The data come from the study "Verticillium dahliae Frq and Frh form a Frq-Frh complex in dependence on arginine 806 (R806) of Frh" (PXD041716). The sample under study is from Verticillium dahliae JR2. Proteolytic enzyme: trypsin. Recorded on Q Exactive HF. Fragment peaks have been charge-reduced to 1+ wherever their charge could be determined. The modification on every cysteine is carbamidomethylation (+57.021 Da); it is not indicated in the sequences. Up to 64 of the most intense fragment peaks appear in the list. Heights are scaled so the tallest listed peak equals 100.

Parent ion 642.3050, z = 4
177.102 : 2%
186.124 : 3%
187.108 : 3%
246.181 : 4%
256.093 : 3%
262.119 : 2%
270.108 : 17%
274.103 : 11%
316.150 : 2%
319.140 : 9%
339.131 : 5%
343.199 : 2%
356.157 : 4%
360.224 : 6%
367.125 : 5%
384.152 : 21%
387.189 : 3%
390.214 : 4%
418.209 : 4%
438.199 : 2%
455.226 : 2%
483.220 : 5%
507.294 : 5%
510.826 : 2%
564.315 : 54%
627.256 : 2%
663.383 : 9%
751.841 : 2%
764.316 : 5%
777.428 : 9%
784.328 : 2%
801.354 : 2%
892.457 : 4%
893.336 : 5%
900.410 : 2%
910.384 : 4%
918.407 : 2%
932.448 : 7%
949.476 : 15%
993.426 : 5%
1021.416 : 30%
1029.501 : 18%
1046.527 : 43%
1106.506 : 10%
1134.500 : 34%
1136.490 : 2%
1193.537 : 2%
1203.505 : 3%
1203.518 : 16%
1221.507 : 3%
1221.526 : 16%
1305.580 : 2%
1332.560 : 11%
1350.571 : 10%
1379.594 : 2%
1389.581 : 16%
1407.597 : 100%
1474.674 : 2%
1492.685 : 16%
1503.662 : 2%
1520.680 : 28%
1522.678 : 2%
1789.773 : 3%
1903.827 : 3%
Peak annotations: nothing assigned
ID: no peptide assigned
Measured neutral mass: 2565.191 Da